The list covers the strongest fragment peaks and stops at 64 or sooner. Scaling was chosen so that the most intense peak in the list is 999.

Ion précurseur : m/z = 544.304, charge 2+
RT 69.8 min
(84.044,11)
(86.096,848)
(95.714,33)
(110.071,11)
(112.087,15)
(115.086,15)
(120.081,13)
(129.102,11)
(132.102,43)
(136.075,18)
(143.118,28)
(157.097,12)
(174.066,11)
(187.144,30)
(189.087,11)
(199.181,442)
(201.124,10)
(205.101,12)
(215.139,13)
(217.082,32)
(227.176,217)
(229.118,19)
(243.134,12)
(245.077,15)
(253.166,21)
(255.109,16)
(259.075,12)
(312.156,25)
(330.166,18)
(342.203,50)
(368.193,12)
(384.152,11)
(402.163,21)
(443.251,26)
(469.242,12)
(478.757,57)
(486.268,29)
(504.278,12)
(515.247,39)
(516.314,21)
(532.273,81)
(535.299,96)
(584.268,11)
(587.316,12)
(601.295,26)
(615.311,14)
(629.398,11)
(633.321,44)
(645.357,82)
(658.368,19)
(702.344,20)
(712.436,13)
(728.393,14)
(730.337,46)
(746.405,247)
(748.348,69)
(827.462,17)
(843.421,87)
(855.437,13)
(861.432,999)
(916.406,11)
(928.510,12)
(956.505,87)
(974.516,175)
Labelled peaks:
| m/z | ion |
|---|---|
| 132.102 | y1 |
| 532.273 | y4 |
| 645.357 | y5 |
| 746.405 | y6 |
| 861.432 | y7 |
| 974.516 | y8 |
| 227.176 | b2 |
| 342.203 | b3 |
| 443.251 | b4 |
| 712.436 | b6 |
| 827.462 | b7 |
| 956.505 | b8 |
| 478.757 | b8++ |
| 243.134 | y2-H2O |
| 515.247 | y4-NH3 |
| 728.393 | y6-H2O |
| 843.421 | y7-H2O |
| 199.181 | a2 |
| 928.510 | a8 |
| 535.299 | precursor-H2O++ |
| 187.144 | internal-TI-CO |
| 189.087 | internal-DT-CO |
| 201.124 | internal-LD-CO |
| 215.139 | internal-TI |
| 217.082 | internal-DT |
| 229.118 | internal-LD |
| 245.077 | internal-DE |
| 312.156 | internal-LDT-H2O |
| 330.166 | internal-LDT |
| 486.268 | internal-DTIR |
| 84.044 | E-H2O immonium |
| 86.096 | L/I immonium |
| 112.087 | R-NH3 immonium |
Candidates:
1. LLDTIRDEI | 0.99
Modifications: none | Bond coverage: 8 of 8 | Observed mass: 1086.593 Da

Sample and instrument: Organism: Homo sapiens. Protease digestion: not performed. Fragmentation was carried out by HCD, with Orbitrap Fusion as the instrument.